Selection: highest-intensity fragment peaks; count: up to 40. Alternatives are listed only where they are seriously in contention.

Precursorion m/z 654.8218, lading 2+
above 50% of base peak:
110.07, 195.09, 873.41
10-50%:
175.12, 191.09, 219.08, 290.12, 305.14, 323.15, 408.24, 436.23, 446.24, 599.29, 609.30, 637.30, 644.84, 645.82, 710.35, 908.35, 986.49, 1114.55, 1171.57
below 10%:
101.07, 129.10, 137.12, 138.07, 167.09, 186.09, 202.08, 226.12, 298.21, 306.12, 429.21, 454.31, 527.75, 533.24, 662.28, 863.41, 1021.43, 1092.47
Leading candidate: HGQIYTYPSSR
Probability correct: 99%
Mods: none | Calculated mass: 1307.6258 Da | Error: +2.4 ppm | Share of listed intensity explained: 76% | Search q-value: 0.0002 | Order taken from the database: P8-S10
Interpreted peaks: 101.07 (Q immonium); 110.07 (H immonium); 167.09 (a(2)); 175.12 (y(1)); 186.09 (int(GQ)); 195.09 (b(2)); 305.14 (b(3)-H2O); 306.12 (b(3)-NH3); 323.15 (b(3)); 408.24 (a(4)); 429.21 (y(4)-NH3); 436.23 (b(4)); 446.24 (y(4)); 599.29 (b(5)); 609.30 (y(5)); 645.82 (parent-H2O++); 710.35 (y(6)); 863.41 (b(7)); 873.41 (y(7)); 986.49 (y(8)); 1114.55 (y(9)); 1171.57 (y(10))

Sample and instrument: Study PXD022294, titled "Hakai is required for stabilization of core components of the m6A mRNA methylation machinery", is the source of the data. Derived from Drosophila melanogaster. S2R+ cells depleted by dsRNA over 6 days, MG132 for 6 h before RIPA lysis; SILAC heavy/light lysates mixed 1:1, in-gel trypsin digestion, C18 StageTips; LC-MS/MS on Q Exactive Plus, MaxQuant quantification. Sample conditions: strain: S2R+; material: cells; silac mix: Hakai knockdown (heavy) vs lacZ control knockdown (light), forward. The digesting enzyme was trypsin. The spectra come from Q Exactive Plus, and fragmentation was by HCD.